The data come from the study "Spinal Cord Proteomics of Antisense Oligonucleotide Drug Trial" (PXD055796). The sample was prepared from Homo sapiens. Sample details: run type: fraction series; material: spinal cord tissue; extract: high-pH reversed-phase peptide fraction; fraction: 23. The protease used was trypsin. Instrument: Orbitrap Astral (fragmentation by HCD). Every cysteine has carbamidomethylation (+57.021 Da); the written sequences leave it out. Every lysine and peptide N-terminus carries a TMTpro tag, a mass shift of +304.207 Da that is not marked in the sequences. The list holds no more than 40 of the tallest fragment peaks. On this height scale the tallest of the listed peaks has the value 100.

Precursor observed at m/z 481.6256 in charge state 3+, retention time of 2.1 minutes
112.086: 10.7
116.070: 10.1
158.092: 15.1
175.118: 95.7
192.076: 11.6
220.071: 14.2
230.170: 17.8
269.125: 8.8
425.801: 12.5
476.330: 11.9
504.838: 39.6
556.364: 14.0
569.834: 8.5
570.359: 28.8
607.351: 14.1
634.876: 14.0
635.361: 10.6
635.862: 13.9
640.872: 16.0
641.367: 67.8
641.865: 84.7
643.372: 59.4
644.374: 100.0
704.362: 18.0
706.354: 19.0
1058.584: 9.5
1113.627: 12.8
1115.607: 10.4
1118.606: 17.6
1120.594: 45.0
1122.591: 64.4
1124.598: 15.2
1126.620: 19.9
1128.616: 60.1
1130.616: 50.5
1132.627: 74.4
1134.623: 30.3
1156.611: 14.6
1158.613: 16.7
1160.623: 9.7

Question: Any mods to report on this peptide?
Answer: Modifications to report: none.

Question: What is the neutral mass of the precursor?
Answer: 1441.855 Da, found by subtracting 1.00728 from the m/z and multiplying the difference by 3.

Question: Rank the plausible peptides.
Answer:
1. KLTGMER (0.99)

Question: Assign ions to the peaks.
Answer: R-NH3 immonium at 112.086; y1-NH3 at 158.092; y1 at 175.118; b2²⁺ at 425.801; b3²⁺ at 476.330; b4²⁺ at 504.838; b5²⁺ at 570.359; b6²⁺ at 634.876; y6 at 706.354